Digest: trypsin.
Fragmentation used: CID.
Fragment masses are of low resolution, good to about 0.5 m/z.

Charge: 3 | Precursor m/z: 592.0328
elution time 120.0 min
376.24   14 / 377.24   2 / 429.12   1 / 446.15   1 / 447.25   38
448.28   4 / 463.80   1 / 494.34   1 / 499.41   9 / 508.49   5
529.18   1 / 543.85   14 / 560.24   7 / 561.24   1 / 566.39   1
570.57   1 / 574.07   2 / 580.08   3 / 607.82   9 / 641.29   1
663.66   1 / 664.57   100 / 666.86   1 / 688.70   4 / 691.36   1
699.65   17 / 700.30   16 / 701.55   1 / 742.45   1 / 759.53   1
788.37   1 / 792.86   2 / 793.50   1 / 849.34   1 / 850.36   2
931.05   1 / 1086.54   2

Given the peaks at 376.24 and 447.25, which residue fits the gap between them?
Taking the difference yields 71.01, in agreement with alanine (A), residue mass 71.04.

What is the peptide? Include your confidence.
[TMT6plex]-GLQITTTAAQIAK[TMT6plex]
ID confidence: 99%

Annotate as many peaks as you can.
376.24 → y1
447.25 → y2
560.24 → y3
543.85 → b9++
607.82 → b10++
664.57 → b11++
699.65 → b12++
499.41 → b8-H2O++
377.24 → y1 iso1
448.28 → y2 iso1
561.24 → y3 iso1